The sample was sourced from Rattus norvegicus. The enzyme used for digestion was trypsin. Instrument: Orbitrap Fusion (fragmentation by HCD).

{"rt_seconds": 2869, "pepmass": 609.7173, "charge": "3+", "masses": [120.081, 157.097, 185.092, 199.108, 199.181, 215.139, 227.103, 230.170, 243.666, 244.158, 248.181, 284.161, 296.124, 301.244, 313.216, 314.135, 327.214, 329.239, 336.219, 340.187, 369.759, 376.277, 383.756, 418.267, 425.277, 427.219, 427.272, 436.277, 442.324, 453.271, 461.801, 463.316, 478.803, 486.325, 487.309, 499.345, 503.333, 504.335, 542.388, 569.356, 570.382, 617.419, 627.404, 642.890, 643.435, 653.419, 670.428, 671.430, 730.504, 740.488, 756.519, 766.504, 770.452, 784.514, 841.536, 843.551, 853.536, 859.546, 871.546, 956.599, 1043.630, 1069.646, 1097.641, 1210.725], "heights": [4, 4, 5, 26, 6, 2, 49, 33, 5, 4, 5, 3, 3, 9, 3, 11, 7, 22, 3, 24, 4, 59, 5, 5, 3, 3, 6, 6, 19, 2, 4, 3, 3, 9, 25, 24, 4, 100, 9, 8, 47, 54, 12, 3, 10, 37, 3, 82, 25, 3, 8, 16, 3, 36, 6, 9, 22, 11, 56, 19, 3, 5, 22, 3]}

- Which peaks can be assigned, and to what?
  {"int SP-28": 157.097, "int SP": 185.092, "int PE-28": 199.108, "int TL": 215.139, "int PE": 227.103, "cleaved tag": 230.170, "y2-17^2": 244.158, "int SPE-18": 296.124, "a1": 301.244, "int SPE": 314.135, "b1": 329.239, "int PEL": 340.187, "y1": 376.277, "int LSPE": 427.219, "b2": 442.324, "int PELI": 453.271, "y6^2": 478.803, "y2-18": 486.325, "y2-17": 487.309, "b3": 499.345, "y2": 504.335, "a4": 542.388, "b4": 570.382, "y3": 617.419, "a5": 643.435, "b5-18": 653.419, "b5": 671.430, "y4": 730.504, "a6": 756.519, "b6-18": 766.504, "b6": 784.514, "y5-18": 841.536, "a7": 843.551, "b7-18": 853.536, "y5": 859.546, "b7": 871.546, "y6": 956.599, "y7": 1043.630, "a9": 1069.646, "b9": 1097.641, "b10": 1210.725}

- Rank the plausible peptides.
  [+229.1629]-VLGATLSPELIQK[+229.1629] 0.99

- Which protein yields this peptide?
  Aminopeptidase (Npepps, F1M9V7), residues 783 to 795.